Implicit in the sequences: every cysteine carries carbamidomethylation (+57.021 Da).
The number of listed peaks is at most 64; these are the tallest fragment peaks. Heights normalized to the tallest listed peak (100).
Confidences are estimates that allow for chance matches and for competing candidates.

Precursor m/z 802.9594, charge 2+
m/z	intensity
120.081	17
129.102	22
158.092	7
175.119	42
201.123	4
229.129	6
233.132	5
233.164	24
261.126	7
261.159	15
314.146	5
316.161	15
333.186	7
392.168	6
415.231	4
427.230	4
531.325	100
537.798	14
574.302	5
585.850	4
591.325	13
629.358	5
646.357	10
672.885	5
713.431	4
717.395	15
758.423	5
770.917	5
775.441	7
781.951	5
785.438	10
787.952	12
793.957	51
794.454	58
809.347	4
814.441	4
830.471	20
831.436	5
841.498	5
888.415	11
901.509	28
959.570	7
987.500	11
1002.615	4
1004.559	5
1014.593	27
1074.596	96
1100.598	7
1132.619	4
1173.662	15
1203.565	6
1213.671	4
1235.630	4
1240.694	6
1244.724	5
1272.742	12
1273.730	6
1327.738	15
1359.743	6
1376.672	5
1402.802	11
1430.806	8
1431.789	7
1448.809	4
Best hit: FLSSRLALADVVSAR, probability 0.99
Modified residues: none
Residues the ladder does not order: F1-L2
Peak identities: 175.119 = y1, 333.186 = y3, 531.325 = y5, 646.357 = y6, 717.395 = y7, 830.471 = y8, 901.509 = y9, 1014.593 = y10, 585.850 = y11(2+), 629.358 = y12(2+), 672.885 = y13(2+), 261.159 = b2, 591.325 = b5, 775.441 = b7, 959.570 = b9, 1074.596 = b10, 537.798 = b10(2+), 1173.662 = b11, 1272.742 = b12, 1359.743 = b13, 1430.806 = b14, 158.092 = y1-NH3, 229.129 = y2-NH3, 316.161 = y3-NH3, 415.231 = y4-NH3, 1240.694 = y12-NH3, 1327.738 = y13-NH3, 574.302 = b5-NH3, 758.423 = b7-NH3, 233.164 = a2, 1402.802 = a14, 793.957 = precursor-H2O(2+), 794.454 = precursor-NH3(2+), 201.123 = int. LS, 120.081 = imm. F

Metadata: Sample conditions: run type: standard. Precursor fragmentation: HCD. These are synthetic peptides, not a digest.